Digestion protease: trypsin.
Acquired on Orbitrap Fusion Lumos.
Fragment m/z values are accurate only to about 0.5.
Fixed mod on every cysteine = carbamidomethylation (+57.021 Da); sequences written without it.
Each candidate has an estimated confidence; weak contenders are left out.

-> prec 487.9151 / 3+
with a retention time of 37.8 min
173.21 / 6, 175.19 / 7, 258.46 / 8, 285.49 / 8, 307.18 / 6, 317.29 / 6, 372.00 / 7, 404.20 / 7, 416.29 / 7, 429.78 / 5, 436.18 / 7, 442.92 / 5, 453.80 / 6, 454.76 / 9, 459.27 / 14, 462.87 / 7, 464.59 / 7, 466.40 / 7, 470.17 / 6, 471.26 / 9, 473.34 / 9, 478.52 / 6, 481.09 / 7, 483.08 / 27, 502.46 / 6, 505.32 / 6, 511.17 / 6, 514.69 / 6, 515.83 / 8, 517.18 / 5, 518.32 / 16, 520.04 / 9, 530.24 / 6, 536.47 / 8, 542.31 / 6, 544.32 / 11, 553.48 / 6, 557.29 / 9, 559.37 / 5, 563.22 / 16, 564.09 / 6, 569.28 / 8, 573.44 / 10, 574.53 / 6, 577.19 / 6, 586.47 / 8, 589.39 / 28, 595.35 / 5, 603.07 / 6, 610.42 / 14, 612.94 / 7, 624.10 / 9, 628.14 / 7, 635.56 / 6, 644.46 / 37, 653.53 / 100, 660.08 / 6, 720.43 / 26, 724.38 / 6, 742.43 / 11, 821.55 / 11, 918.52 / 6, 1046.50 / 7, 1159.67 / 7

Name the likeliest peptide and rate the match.
GVCRAPTMANSGIK [0.99]

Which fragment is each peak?
518.32 y5 | 589.39 y6 | 720.43 y7 | 821.55 y8 | 918.52 y9 | 653.53 y12++ | 473.34 b4 | 544.32 b5 | 742.43 b7 | 644.46 y12-H2O++ | 724.38 b7-H2O | 573.44 b11++ or y11++